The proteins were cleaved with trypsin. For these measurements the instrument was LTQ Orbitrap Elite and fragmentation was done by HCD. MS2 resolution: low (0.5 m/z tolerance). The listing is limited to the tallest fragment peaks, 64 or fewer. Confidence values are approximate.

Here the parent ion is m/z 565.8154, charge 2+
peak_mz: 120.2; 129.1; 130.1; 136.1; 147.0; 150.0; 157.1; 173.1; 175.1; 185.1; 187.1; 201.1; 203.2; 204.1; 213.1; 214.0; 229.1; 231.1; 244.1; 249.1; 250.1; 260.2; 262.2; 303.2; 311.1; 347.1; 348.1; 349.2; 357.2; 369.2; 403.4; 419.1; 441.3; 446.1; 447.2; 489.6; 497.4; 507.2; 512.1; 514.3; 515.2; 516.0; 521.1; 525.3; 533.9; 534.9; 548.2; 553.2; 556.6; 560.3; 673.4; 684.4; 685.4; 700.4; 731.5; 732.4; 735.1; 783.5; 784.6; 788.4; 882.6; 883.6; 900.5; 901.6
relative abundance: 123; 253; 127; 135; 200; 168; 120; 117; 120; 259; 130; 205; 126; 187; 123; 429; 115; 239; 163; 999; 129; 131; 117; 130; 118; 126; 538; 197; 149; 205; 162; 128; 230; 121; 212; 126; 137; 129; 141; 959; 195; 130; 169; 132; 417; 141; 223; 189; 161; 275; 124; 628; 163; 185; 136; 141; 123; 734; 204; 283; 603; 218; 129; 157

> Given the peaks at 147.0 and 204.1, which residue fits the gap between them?
Subtraction gives 57.1, which matches the residue mass of glycine (G) (57.0).

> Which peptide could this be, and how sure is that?
TM[Oxidation]VVGIPNVGK - 0.99

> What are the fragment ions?
249.1 [b2], 514.3 [y5], 783.5 [y8], 684.4 [y7], 882.6 [y9], 348.1 [b3], 129.1 [y1-H2O], 231.1 [b2-H2O], 883.6 [y9 isotope], 447.2 [b4], 784.6 [y8 isotope], 147.0 [y1], 515.2 [y5 isotope], 204.1 [y2], 685.4 [y7 isotope], 187.1 [y2-NH3], 303.2 [y3]

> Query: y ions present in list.
y1, y2, y3, y5, y7, y8 and y9.

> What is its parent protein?
Ribosome biogenesis GTPase A (Ccel_0716, B8I7T8, Ruminiclostridium cellulolyticum), residues 123 to 133.

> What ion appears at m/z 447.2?
m/z 447.2 is identified as b4, representing the first 4 residues (TMVV), charge 1+.